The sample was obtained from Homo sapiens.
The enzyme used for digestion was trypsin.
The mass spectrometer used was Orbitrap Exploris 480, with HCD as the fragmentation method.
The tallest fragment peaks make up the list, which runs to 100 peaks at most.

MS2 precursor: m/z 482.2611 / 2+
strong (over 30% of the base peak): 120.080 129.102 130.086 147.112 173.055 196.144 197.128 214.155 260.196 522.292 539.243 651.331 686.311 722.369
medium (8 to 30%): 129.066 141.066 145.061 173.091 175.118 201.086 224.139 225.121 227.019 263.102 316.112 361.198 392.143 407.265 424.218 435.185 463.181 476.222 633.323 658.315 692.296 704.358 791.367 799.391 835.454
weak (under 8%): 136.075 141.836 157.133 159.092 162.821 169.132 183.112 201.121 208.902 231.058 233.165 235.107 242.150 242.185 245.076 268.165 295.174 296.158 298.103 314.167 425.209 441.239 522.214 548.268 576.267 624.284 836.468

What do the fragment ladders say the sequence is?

Precursor m/z = 482.2611, charge = 2+, neutral mass = 962.508 Da.

y ladder (C-terminus first), start = water + proton (19.018):
y1 147.112: +128.094 = K
y2 260.196: +113.084 = L/I
y3 407.265: +147.069 = F
y4 522.292: +115.027 = D
y5 651.331: +129.039 = E
y6 722.369: +71.038 = A
y7 835.454: +113.085 = L/I
Step from the last y ion to MH+: 128.06 = Q

The peptide in the match is QLAEDFLK, at 962.507 Da by calculation. Note that the steps do not separate L from I.

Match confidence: very high, 99%
Assignments: 722.369 y6; 147.112 y1; 539.243 b5-18; 129.102 y1-18; 130.086 y1-17; 214.155 a2; 686.311 b6-18; 522.292 y4; 651.331 y5; 260.196 y2; 120.080 imm(F); 316.112 int AED; 201.086 int AE; 407.265 y3; 224.139 b2-18; 225.121 b2-17; 463.181 int AEDF; 633.323 y5-18; 173.091 int AE-28; 835.454 y7; 263.102 int DF; 424.218 b4-18; 392.143 int EDF; 799.391 b7-18; 704.358 y6-18; 242.150 b2; 242.185 y2-18; 298.103 int AED-18; 245.076 int ED; 235.107 int DF-28; 296.158 b3-17; 295.174 b3-18